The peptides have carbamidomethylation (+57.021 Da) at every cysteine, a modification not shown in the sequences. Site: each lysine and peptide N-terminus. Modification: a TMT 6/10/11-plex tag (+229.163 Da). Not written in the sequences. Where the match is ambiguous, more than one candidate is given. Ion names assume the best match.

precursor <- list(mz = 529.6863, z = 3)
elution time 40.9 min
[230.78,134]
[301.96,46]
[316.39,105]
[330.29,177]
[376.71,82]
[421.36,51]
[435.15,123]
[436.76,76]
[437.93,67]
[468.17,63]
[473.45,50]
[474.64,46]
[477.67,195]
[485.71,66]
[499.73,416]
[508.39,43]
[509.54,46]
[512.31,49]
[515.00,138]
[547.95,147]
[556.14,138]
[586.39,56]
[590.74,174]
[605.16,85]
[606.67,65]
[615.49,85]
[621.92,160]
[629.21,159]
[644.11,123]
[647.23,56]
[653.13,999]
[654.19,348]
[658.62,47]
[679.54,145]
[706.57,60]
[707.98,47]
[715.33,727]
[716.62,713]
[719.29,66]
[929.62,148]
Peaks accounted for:
376.71  y_1
477.67  y_2
590.74  y_3
929.62  y_6
644.11  y_7++
658.62  b_2
435.15  b_4++
499.73  b_5++
556.14  b_6++
606.67  b_7++
Matches:
* AKPLEITK, 99%
Modifications: only the fixed ones | Molecular formula: C65[13C]12H134N13[15N]3O18 | Calculated mass: 1586.0376 Da | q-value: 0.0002 | Precursor neutral mass: 1586.037 Da

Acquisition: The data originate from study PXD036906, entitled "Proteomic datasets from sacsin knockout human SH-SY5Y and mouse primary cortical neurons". The sample was taken from Mus musculus. Proteins were subjected to digestion with trypsin. The experiment used CID for fragmentation. The fragment scans are low resolution (about ±0.5 m/z).